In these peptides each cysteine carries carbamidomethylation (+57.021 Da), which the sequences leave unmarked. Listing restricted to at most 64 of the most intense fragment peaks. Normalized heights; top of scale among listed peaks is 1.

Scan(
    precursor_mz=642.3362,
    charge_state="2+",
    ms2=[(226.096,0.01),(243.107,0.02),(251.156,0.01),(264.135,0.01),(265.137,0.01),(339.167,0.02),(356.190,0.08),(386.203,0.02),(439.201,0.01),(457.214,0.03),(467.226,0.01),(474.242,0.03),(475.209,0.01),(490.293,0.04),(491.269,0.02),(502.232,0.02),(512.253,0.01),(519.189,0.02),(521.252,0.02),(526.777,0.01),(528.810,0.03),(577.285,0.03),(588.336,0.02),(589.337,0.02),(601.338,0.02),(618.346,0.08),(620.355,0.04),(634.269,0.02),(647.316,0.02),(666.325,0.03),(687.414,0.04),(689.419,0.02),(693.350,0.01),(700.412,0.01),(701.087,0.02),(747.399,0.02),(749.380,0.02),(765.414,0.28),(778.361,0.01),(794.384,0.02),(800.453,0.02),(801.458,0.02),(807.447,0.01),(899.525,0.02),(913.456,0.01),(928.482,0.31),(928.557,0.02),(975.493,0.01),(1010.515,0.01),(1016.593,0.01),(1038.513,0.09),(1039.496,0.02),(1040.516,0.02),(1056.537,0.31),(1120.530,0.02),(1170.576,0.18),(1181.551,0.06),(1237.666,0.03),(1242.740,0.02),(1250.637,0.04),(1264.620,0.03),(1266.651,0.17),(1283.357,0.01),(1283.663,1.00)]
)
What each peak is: 490.29 -> y3+ +K(hib)EK | 618.35 -> y4+ +Q | 765.41 -> y5+ +F | 928.48 -> y6+ +Y | 1056.54 -> y7+ +Q | 1170.58 -> y8+ +N | 356.19 -> b3+ +LNQ | 666.33 -> b5+ +YF | 794.38 -> b6+ +Q | 747.40 -> y5-H2O+ | 577.29 -> y8-NH3++ | 339.17 -> b3-NH3+ | 502.23 -> b4-NH3+ | 1120.53 -> b8-NH3+ | 1283.66 -> p+ | 243.11 -> internal NQ | 439.20 -> internal QYF
Matches: {"LNQYFQK(hib)EK": "more likely than not, 70%", "LNQYFQKEK(hib)": "less likely, 20%"}
Too few site-determining ions to place the modification firmly.
Protein match: ATP-dependent RNA helicase A (Dhx9, O70133)
Location: 187-195

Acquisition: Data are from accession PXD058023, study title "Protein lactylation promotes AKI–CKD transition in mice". The sample material stems from Mus musculus. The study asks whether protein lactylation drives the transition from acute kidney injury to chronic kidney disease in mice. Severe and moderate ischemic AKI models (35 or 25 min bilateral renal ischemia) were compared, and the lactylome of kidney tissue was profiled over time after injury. Sample details: material: kidney. Enzyme used for proteolysis: trypsin. Acquisition was done on timsTOF Pro. Fragment m/z values are singly charged equivalents where a charge could be assigned, and as recorded otherwise.